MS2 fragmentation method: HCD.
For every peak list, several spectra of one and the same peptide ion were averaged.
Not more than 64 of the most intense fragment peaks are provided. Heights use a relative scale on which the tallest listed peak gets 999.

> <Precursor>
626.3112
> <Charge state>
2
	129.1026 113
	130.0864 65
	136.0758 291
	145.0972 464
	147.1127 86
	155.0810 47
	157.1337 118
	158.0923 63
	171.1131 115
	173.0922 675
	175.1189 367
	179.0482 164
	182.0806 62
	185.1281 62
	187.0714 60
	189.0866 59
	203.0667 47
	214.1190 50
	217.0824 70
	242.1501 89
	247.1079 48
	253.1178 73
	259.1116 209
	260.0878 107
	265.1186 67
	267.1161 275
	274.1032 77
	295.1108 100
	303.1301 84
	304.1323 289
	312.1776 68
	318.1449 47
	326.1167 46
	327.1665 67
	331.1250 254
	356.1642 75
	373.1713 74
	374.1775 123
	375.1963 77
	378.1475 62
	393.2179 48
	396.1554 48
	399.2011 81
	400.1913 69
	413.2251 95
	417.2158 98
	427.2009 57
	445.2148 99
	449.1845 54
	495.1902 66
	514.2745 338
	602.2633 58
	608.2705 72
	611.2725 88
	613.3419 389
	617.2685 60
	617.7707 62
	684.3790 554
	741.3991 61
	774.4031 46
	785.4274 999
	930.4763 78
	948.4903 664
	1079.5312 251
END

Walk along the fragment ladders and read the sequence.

The precursor's neutral mass is 1250.608 Da, given m/z 626.3112 and charge 2+.

y fragments, read from the C-terminus, starting with one water and one proton (19.018):
y1 175.1189: +156.1011 = R
y2 312.1776: +137.0587 = H
y3 413.2251: +101.0475 = T
y4 514.2745: +101.0494 = T
y5 613.3419: +99.0674 = V
y6 684.3790: +71.0371 = A
y7 785.4274: +101.0484 = T
y8 948.4903: +163.0629 = Y
y9 1079.5312: +131.0409 = M
End of the y ladder to MH+: 172.08 = possibly A + T

The b ions, taken from the N-terminus, build up from a proton (1.007):
b2 173.0922: +172.0849 = possibly A + T
b3 304.1323: +131.0401 = M

What the steps support is [gap 172.0849]MYTAVTTHR; they leave the rest open.

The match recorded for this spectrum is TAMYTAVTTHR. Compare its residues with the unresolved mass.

The gap of 172.0849 is TA, calculated 172.085.
The whole peptide comes to 1250.608 Da, against 1250.608 measured.

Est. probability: 99%
Identified fragments: y1 at 175.1189, y2 at 312.1776, y3 at 413.2251, y4 at 514.2745, y5 at 613.3419, y6 at 684.3790, y7 at 785.4274, y7++ at 393.2179, y8 at 948.4903, y9 at 1079.5312, b2 at 173.0922, b3 at 304.1323, y1-NH3 at 158.0923, y8-H2O at 930.4763, b2-H2O at 155.0810, b4-H2O at 449.1845, a2 at 145.0972, int. AV at 171.1131, int. YT-H2O at 247.1079, int. YT at 265.1186, int. MY-CO at 267.1161, int. MY at 295.1108, int. MYT-H2O at 378.1475, int. MYT at 396.1554, Imm-Y at 136.0758